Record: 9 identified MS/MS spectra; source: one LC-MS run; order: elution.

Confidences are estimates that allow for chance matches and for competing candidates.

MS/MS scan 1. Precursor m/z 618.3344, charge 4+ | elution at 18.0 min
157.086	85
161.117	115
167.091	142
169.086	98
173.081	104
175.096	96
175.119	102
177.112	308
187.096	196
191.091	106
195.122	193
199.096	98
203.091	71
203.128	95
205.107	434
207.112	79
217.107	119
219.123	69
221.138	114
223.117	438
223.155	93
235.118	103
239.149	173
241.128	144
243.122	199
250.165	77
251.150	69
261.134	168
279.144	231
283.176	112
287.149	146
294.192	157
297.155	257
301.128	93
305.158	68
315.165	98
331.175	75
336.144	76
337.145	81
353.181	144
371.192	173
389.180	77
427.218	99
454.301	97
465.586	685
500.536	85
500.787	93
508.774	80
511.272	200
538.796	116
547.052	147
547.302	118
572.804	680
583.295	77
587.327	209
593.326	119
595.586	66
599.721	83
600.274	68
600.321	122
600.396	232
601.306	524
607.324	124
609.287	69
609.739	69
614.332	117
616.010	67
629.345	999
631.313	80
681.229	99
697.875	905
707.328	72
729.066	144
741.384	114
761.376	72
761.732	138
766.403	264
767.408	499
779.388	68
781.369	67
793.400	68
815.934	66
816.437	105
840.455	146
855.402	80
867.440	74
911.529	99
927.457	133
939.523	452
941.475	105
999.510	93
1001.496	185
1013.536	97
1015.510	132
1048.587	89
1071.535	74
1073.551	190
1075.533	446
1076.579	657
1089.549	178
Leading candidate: GLDADRLVVHHIQVNRAQC[+57.0215]LR
P(correct): 99%
Protein match: Large ribosomal subunit protein uL22 (RpL17, Q9W3W8)
Interpreted peaks:
175.119  y1
465.586  y11³⁺
508.774  y8²⁺
511.272  y12³⁺
538.796  b10²⁺
547.052  y18⁴⁺
547.302  y18⁴⁺ 13C
572.804  y9²⁺
607.324  b11²⁺
629.345  y10²⁺
697.875  y11²⁺
729.066  y18³⁺
741.384  b7
766.403  y12²⁺
767.408  y19³⁺
815.934  y13²⁺
816.437  y13²⁺ 13C
840.455  b8
911.529  a9
939.523  b9
999.510  y8-NH3
1048.587  a10
1076.579  b10

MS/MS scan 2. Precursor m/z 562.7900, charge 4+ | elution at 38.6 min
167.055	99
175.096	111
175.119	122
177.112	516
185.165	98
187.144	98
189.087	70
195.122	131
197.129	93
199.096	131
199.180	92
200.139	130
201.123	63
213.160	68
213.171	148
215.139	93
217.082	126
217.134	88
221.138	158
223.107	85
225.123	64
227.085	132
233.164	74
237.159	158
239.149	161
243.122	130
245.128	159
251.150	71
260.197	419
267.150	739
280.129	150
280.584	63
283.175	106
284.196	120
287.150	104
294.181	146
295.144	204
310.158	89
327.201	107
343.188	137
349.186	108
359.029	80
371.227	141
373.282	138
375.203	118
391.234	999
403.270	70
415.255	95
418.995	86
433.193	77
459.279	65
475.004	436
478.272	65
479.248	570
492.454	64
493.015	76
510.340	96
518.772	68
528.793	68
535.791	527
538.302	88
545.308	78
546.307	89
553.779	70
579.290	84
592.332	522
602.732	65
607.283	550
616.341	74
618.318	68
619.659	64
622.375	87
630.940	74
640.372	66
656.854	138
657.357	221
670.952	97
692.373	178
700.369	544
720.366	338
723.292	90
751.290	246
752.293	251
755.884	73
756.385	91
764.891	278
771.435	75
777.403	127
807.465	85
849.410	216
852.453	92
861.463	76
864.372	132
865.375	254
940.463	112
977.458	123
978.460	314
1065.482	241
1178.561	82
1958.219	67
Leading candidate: ARESYIESELIYAYARTGR
P(correct): 90%
Protein match: Clathrin heavy chain (Chc, P29742)
Interpreted peaks:
175.119  y1
479.248  y8²⁺
535.791  y9²⁺
579.290  a5
592.332  y10²⁺
607.283  b5
656.854  y11²⁺
657.357  y11²⁺ 13C
692.373  a6
700.369  y12²⁺
720.366  b6
755.884  y13-H2O²⁺
756.385  y13-NH3²⁺
764.891  y13²⁺
777.403  y7-NH3
849.410  b7
940.463  y8-NH3
1065.482  b9
1178.561  b10

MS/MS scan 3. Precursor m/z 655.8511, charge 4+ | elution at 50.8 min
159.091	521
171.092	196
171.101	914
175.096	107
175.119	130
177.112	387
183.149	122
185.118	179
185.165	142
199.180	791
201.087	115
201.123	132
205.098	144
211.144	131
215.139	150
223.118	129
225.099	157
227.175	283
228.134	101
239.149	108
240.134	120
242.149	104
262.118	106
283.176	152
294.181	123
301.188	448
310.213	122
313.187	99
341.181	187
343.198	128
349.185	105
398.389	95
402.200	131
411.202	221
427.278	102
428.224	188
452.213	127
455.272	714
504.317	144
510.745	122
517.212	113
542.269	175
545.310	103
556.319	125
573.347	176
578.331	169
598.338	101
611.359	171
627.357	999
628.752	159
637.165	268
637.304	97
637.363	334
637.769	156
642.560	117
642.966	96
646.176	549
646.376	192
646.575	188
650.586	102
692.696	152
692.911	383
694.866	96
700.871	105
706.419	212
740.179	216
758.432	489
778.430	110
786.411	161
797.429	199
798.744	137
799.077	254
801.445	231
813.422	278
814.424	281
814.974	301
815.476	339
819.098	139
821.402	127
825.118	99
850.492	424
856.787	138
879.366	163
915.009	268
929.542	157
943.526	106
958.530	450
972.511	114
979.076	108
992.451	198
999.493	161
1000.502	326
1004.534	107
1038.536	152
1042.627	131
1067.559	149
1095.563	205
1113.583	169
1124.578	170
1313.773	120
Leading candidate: IIFGGGC[+57.0215]SEALMATAVLKKAAETPGK
P(correct): 99%
Protein match: T-complex protein 1 subunit beta (CCT2, Q9W392)
Interpreted peaks:
199.180  a2
227.175  b2
262.118  int(FGG)
283.176  y3-H2O
301.188  y3
343.198  int(ATAV)
545.310  b6
692.696  y20³⁺
692.911  y14²⁺
758.432  y15²⁺
798.744  y24³⁺
799.077  y24³⁺ 13C
801.445  y8
814.974  y16²⁺
815.476  y16²⁺ 13C
850.492  y17²⁺
915.009  y18²⁺
929.542  y9
958.530  y19²⁺
992.451  b10
1038.536  y20²⁺
1042.627  y10
1095.563  y22²⁺
1313.773  y13

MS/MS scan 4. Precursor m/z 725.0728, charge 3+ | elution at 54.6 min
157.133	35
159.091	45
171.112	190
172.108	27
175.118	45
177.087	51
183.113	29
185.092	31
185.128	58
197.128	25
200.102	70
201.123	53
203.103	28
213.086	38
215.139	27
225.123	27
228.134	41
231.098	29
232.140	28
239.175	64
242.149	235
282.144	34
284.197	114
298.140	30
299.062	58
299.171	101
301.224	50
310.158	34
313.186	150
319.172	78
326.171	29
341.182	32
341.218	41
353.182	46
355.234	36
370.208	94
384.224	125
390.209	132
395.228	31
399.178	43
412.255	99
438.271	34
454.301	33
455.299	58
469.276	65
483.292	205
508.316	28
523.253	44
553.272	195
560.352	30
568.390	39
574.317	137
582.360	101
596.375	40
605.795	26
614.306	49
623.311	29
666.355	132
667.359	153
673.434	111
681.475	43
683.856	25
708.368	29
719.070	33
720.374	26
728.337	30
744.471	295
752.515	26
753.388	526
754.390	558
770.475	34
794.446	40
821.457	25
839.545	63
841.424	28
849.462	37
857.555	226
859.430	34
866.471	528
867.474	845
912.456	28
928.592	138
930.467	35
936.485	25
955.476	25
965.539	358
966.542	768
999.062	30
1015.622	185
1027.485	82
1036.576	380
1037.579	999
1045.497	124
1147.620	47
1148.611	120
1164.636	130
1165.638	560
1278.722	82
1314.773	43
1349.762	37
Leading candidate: ETLNKC[+57.0215]IADLSALALRVKSA
P(correct): 99%
Protein match: ATP synthase subunit b, mitochondrial (ATPsynB, Q94516)
Interpreted peaks:
177.087  y2
203.103  a2
213.086  b2-H2O
231.098  b2
326.171  b3-H2O
508.316  y10²⁺
523.253  b9²⁺
560.352  y5
614.306  b11-H2O²⁺
623.311  b11²⁺
673.434  y6
719.070  precursor-H2O³⁺
728.337  b6-H2O
744.471  y7
794.446  y15²⁺
839.545  y8-H2O
841.424  b7-H2O
857.555  y8
859.430  b7
912.456  b8-H2O
928.592  y9
930.467  b8
999.062  b18²⁺
1015.622  y10
1027.485  b9-H2O
1045.497  b9
1314.773  y13

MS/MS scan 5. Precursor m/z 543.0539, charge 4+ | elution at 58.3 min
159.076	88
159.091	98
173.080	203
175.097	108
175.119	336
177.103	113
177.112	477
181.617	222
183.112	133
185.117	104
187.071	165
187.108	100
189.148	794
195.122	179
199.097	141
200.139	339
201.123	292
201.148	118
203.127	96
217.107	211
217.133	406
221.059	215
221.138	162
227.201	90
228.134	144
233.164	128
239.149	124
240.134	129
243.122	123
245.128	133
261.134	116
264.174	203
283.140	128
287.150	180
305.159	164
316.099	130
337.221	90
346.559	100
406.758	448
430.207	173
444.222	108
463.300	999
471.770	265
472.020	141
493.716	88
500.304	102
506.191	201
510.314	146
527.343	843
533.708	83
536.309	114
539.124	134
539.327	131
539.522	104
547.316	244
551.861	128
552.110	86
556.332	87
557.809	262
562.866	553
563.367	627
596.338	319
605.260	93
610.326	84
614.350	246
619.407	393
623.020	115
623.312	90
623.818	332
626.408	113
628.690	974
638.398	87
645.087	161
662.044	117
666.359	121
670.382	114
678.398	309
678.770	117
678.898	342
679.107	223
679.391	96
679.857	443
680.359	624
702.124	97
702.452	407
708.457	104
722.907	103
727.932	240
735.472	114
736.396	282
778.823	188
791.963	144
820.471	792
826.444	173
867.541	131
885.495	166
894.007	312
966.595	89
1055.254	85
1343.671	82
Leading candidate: ADVPFGQVKLGEIGAWLGRR
P(correct): 99%
Interpreted peaks:
159.076  a2
159.091  Imm-W
175.119  y1
187.071  b2
430.207  int(PFGQ)
471.770  y17⁴⁺
472.020  y17⁴⁺ 13C
547.316  y15³⁺
557.809  y10²⁺
596.338  y16³⁺
614.350  y11²⁺
628.690  y17³⁺
670.382  y5-NH3
678.398  y12²⁺
678.898  y12²⁺ 13C
727.932  y13²⁺
791.963  y14²⁺
820.471  y15²⁺
885.495  y16-NH3²⁺
894.007  y16²⁺

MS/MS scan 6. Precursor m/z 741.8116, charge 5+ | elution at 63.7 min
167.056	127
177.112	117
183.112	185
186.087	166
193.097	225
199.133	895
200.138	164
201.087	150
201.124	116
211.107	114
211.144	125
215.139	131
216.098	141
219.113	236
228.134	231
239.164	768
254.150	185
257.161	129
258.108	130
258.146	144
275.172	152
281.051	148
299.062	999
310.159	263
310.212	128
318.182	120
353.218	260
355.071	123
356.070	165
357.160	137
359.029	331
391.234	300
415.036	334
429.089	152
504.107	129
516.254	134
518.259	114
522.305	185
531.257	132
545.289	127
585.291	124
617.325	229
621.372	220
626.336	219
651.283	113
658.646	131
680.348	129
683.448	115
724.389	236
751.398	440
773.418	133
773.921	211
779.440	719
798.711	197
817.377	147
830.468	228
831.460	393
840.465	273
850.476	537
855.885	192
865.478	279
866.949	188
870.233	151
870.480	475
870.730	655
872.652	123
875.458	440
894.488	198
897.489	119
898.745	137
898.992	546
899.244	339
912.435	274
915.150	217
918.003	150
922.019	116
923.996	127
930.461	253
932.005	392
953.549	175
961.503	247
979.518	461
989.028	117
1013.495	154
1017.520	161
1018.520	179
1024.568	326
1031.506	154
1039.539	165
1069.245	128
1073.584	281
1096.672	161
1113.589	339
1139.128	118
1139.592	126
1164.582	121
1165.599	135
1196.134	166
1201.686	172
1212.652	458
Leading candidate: LNC[+57.0215]QPRGLAILRNENIIALAC[+57.0215]IKELTLVQDQK
P(correct): 90%
Interpreted peaks:
200.138  a2
211.107  b2-NH3
228.134  b2
257.161  y2-H2O
258.146  y2-NH3
275.172  y2
518.259  y4
617.325  y5
773.418  y13²⁺
773.921  y13²⁺ 13C
831.460  y7
865.478  y15²⁺
866.949  b15-NH3²⁺
875.458  b15²⁺
922.019  y16²⁺
932.005  b16²⁺
1073.584  y9
1196.134  b21²⁺
1201.686  y10

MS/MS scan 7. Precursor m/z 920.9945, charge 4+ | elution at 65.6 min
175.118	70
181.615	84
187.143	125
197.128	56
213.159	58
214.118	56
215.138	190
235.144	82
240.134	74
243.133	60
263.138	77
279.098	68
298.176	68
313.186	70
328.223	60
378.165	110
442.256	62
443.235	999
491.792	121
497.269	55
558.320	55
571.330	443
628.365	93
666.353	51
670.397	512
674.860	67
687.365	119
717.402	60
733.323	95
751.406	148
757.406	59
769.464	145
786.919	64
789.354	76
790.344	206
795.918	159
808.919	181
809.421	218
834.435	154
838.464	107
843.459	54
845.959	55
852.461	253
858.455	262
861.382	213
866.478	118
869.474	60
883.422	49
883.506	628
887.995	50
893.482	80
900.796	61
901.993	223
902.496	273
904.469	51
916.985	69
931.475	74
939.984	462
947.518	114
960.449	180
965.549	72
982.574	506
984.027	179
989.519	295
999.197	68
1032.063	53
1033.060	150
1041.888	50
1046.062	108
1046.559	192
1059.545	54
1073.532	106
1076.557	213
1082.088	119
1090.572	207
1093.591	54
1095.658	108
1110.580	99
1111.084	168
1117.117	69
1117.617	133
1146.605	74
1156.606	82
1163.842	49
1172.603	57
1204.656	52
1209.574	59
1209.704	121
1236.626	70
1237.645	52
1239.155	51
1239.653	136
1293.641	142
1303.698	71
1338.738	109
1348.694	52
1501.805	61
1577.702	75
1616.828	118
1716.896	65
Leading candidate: LTTNKEFLEKGSLEIVYVDYENIVNVVKPGNR
P(correct): 99%
Protein match: Pyruvate kinase (Pyk, O62619)
Interpreted peaks:
175.118  y1
187.143  a2
197.128  b2-H2O
213.159  int(IV)
214.118  int(VN)
215.138  b2
235.144  int(VY-CO)
243.133  int(LE)
263.138  int(VY)
279.098  int(DY)
298.176  b3-H2O
313.186  int(VNV)
378.165  int(YVD)
442.256  y8²⁺
443.235  y4
491.792  y9²⁺
558.320  b5
571.330  y5
670.397  y6
674.860  b12²⁺
687.365  b6
751.406  y13²⁺
769.464  y7
786.919  b14-H2O²⁺
795.918  b14²⁺
808.919  y14²⁺
809.421  y14²⁺ 13C
834.435  b7
843.459  b15-H2O²⁺
852.461  b15²⁺
858.455  y15²⁺
866.478  y8-NH3
883.506  y8
893.482  b16-NH3²⁺
901.993  b16²⁺
902.496  b16²⁺ 13C
931.475  y16-NH3²⁺
939.984  y16²⁺
947.518  b8
965.549  y9-NH3
982.574  y9
989.519  y17²⁺
1033.060  b18²⁺
1041.888  y27³⁺
1046.062  y18²⁺
1046.559  y18²⁺ 13C
1076.557  b9
1090.572  b19²⁺
1095.658  y10
1110.580  y19²⁺
1111.084  y19²⁺ 13C
1204.656  b10
1209.704  y11
1236.626  b21²⁺
1239.155  y22²⁺
1239.653  y22²⁺ 13C
1293.641  b22²⁺
1338.738  y12
1348.694  b12
1501.805  y13
1616.828  y14
Probable second peptide in the scan: NYC[+57.0215]YSYRESLLAGIIVAGWDEQR, 3+, precursor 921.78. Ions: y5 733.323, y6 790.344, y7 861.382, y8 960.449, y9 1073.532, b13 1577.702

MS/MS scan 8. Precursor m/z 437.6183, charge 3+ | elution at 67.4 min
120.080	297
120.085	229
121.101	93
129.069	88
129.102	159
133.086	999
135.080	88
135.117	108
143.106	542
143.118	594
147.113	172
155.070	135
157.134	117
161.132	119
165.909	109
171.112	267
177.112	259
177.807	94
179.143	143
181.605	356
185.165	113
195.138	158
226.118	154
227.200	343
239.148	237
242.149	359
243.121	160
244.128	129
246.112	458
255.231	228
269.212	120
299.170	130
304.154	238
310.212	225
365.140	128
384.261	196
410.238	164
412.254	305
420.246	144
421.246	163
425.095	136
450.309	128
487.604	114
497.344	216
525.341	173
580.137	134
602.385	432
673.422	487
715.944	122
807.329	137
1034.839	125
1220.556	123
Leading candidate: GLGLAIIAGSVLVK
P(correct): 90%
Protein match: Mannose-P-dolichol utilization defect 1 protein homolog (CG3792, Q9VMW8)
Interpreted peaks:
129.102  y1-H2O
143.118  a2
147.113  y1
171.112  b2
226.118  int(GSV-H2O)
242.149  int(GLA)
244.128  int(GSV)
384.261  a5
412.254  b5
497.344  a6
525.341  b6
602.385  y6
673.422  y7

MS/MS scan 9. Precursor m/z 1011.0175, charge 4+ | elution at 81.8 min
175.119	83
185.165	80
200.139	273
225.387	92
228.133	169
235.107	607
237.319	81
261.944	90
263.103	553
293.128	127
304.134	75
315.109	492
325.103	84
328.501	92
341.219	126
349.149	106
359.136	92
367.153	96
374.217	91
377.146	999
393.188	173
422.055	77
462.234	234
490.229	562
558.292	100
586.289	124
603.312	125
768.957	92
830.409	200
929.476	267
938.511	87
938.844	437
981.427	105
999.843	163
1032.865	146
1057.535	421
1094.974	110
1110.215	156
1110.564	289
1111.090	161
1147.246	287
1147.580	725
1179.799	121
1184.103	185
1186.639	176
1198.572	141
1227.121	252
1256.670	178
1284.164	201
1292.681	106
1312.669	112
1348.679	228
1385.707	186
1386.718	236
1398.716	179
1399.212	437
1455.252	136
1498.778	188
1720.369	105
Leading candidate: DFNIILDDVSLTELSFGKEYTAAIEAKQVAQQEAQR
P(correct): 90%
Protein match: Prohibitin (Phb2, A8DYI6)
Interpreted peaks:
175.119  y1
200.139  int(AK)
228.133  int(NI)
235.107  a2
263.103  b2
341.219  int(NII)
349.149  a3
359.136  b3-H2O
374.217  y3
377.146  b3
462.234  a4
490.229  b4
586.289  b5-NH3
603.312  b5
830.409  y7
929.476  y8
1057.535  y9
1227.121  y22²⁺
1256.670  y11
1385.707  y12
1386.718  y12 13C
1398.716  y25²⁺
1399.212  y25²⁺ 13C
1455.252  y26²⁺
1498.778  y13

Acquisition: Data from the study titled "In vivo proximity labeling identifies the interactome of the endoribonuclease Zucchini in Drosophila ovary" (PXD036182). In terms of species, the sample is from Drosophila melanogaster. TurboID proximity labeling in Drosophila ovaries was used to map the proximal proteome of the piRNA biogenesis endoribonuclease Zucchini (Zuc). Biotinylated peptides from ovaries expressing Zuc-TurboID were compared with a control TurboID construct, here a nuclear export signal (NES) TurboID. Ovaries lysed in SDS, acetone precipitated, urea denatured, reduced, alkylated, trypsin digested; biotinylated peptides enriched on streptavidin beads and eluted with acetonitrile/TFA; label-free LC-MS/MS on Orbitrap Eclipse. Conditions of this sample: material: ovary; extract: streptavidin-enriched biotinylated peptides. Proteolytic enzyme: trypsin. Acquisition: HCD on Orbitrap Eclipse.